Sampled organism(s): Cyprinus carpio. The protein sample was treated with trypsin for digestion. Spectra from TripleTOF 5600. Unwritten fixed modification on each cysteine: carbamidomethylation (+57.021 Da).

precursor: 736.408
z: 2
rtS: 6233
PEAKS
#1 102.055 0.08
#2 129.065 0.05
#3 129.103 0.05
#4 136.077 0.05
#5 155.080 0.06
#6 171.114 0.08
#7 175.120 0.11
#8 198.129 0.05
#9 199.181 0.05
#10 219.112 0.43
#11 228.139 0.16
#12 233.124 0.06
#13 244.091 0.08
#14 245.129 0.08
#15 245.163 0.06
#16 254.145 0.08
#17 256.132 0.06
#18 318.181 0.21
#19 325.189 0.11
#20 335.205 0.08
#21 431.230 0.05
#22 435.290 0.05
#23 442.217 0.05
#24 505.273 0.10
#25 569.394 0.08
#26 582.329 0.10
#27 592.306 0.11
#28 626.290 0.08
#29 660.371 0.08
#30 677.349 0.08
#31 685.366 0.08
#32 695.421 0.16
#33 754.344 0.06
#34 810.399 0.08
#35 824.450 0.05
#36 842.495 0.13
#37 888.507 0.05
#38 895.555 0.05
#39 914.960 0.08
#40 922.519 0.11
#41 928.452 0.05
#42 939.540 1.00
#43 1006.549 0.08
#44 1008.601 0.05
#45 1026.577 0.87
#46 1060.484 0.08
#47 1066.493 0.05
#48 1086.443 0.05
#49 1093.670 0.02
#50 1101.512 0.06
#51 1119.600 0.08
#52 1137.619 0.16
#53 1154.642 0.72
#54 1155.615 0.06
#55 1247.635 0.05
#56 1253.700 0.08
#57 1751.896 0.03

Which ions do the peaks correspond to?
AV internal at 171.114, y1 at 175.120, b2 at 219.112, PF internal at 245.129, b3 at 318.181, y8-NH3++ at 505.273, y4 at 582.329, y5 at 695.421, y6 at 842.495, y7-NH3 at 922.519, y7 at 939.540, y8 at 1026.577, y9-NH3 at 1137.619, y9 at 1154.642, y10 at 1253.700

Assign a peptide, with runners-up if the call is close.
FAVQSPFLFFIR
Confidence in the match: 0.99

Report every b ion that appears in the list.
b2 and b3.

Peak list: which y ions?
y1, y4, y5, y6, y7, y8, y9 and y10.

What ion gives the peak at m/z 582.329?
The peak at m/z 582.329 is y4: the last 4 residues (FFIR), charge 1+.

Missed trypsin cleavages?
None.